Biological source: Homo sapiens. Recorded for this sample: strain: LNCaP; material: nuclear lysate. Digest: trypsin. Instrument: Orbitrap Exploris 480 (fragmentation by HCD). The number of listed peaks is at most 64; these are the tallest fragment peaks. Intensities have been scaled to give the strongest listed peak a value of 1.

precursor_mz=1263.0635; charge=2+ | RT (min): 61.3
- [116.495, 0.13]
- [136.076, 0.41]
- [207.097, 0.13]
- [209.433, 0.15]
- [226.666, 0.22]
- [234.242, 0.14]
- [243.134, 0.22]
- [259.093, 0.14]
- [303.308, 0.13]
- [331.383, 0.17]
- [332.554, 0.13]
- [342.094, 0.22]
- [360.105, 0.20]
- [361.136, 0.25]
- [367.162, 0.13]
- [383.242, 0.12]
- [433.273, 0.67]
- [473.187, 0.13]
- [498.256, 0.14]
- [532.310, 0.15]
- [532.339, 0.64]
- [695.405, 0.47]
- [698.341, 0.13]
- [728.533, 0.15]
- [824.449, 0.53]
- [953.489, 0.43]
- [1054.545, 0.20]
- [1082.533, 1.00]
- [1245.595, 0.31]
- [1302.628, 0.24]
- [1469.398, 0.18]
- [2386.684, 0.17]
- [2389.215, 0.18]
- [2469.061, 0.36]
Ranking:
1. (+304.21)-QVYEEEYGSSLEDDVVGDTS | strong, 90%
Modifications: a TMTpro tag on the N-terminus
Monoisotopic mass: 2524.1301 Da
Share of listed intensity explained: 69%
Backbone bonds with an ion: 9 of 19
Protein match: Annexin A5 (ANXA5, P08758)
Position in protein: 127-146
Species: Homo sapiens
Order not shown by the fragments: S9-D18, T19-S20
Marked peaks:
136.076: immonium Y
207.097: y2
243.134: internal LE
259.093: internal EE
342.094: internal EDD-H2O
360.105: internal EDD
361.136: y4-H2O
433.273: b1
473.187: internal LEDD
532.339: b2
695.405: b3
824.449: b4
953.489: b5
1054.545: a6
1082.533: b6
1245.595: b7
1302.628: b8